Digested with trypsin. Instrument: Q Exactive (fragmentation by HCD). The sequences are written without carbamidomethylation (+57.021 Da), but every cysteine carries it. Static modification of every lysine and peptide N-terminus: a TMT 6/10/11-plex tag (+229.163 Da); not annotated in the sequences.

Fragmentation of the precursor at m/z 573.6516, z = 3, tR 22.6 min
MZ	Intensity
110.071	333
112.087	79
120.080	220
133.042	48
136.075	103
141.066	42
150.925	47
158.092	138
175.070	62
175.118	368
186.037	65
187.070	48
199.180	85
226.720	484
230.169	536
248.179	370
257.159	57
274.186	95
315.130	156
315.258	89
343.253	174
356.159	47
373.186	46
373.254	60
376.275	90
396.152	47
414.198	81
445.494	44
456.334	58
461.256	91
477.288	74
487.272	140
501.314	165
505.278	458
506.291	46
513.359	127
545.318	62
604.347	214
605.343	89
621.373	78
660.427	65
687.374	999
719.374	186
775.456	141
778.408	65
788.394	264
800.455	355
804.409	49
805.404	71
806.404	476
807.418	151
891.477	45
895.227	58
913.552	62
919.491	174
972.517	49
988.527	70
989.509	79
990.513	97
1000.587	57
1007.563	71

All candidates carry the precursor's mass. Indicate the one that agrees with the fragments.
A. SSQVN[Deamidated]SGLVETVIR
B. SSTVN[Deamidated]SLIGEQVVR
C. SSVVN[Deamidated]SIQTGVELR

SSTVN[Deamidated]SLIGEQVVR, candidate B. Matched b and y ions: 2 for A, 12 for B and 2 for C.

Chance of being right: 0.99
Peaks accounted for:
* 175.118 = y1
* 274.186 = y2
* 373.254 = y3
* 501.314 = y4
* 687.374 = y6
* 800.455 = y7
* 913.552 = y8
* 505.278 = b3
* 604.347 = b4
* 719.374 = b5
* 806.404 = b6
* 919.491 = b7
* 158.092 = y1-NH3
* 257.159 = y2-NH3
* 487.272 = b3-H2O
* 788.394 = b6-H2O
* 477.288 = a3
* 778.408 = a6
* 187.070 = int. GE
* 315.130 = int. GEQ
* 414.198 = int. GEQV
* 112.087 = immonium R-NH3
* 230.169 = tag ion
* 605.343 = b4 isotope
* 807.418 = b6 isotope